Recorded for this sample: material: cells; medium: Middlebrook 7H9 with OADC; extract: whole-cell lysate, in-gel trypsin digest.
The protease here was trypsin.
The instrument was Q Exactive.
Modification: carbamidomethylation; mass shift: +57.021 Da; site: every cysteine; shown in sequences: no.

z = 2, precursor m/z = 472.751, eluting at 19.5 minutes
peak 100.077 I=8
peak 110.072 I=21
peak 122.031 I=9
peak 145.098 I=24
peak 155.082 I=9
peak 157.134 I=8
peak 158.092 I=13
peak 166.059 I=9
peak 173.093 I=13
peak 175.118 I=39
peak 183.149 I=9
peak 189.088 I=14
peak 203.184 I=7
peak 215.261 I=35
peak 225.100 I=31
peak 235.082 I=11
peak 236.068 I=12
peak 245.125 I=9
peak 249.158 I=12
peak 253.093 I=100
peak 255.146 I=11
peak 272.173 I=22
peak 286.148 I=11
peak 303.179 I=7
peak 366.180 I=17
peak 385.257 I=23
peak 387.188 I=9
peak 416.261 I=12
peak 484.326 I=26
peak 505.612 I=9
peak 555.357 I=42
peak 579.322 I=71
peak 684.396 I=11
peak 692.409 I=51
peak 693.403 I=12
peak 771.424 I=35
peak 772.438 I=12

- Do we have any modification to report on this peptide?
  No, nothing to report.

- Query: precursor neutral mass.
  That works out to 943.487 Da: (m/z − 1.00728) × 2.

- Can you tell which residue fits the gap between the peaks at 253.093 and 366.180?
  With a residue mass of 113.084, leucine or isoleucine (L/I) matches the gap of 113.087.

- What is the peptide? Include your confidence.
  * DHLYIAGR (99%)

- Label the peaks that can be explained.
  175.118 → y1
303.179 → y3
416.261 → y4
579.322 → y5
692.409 → y6
253.093 → b2
366.180 → b3
158.092 → y1-NH3
286.148 → y3-NH3
235.082 → b2-H2O
225.100 → a2
110.072 → immonium H

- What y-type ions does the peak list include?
  y1, y3, y4, y5 and y6.

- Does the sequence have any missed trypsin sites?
  Count: 0.

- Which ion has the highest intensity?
  m/z 253.093 is b2: the first 2 residues (DH), charge 1+.